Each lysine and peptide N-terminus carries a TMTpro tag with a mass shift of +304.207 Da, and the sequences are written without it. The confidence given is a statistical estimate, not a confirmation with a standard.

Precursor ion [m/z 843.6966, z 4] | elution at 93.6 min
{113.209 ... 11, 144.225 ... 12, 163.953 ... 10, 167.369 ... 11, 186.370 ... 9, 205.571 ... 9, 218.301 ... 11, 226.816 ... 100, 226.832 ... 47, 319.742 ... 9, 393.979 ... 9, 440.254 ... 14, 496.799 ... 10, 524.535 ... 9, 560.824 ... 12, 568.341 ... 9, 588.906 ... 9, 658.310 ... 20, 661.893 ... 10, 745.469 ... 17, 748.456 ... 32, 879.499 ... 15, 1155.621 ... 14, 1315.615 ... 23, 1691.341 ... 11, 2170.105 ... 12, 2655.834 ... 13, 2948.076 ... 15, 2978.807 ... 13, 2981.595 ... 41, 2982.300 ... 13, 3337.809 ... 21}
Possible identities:
- TVTAAMLAGLGDALPVSALPPDGTWPMGTTR | 60%
Neutral mass: 3370.757 Da
Fragment matches:
m/z 658.310: y12(2+)
m/z 748.456: b5
m/z 879.499: b6
m/z 1315.615: y12

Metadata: Enzymatic digestion was performed using trypsin. Measurements were performed with Orbitrap Fusion Lumos as the instrument.